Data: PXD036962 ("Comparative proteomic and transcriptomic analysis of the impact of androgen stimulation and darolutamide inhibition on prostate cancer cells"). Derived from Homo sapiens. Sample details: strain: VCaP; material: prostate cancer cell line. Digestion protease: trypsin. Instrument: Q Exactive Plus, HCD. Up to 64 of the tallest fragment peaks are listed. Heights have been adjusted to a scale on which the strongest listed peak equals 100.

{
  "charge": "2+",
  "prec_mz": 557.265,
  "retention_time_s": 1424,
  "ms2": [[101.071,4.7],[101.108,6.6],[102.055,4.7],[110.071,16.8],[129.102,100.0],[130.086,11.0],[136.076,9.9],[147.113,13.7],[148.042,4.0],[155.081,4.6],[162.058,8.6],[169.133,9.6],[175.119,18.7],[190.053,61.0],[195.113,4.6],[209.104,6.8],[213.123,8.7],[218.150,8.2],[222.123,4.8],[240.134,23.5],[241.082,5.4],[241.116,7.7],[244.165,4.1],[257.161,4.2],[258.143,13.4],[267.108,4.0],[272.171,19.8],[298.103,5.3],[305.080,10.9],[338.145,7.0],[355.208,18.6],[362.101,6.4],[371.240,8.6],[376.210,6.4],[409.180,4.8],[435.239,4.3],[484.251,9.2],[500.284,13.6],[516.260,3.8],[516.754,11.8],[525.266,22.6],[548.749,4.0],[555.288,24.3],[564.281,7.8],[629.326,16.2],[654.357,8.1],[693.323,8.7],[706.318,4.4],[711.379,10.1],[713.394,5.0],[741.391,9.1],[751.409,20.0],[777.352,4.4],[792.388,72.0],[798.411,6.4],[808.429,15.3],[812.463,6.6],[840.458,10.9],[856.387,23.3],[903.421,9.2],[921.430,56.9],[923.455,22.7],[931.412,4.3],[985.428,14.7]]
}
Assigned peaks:
101.11  a1
102.06  imm(E)
136.08  imm(Y)
175.12  y1
240.13  b2-H2O
241.12  b2-NH3
258.14  b2
371.24  y3-CH4SO
435.24  y3
500.28  y4-CH4SO
525.27  parent-CH4SO²⁺
548.75  parent-NH3²⁺
564.28  y4
629.33  y5-CH4SO
693.32  y5
792.39  y6-CH4SO
856.39  y6
921.43  y7-CH4SO
985.43  y7
Top candidate: KEYEEIM(+15.99)R
Reliability: confident, 99%
PTMs: oxidation on M7; Bond coverage: 6 of 7; Protein's organism: Homo sapiens; Neutral mass: 1112.515 Da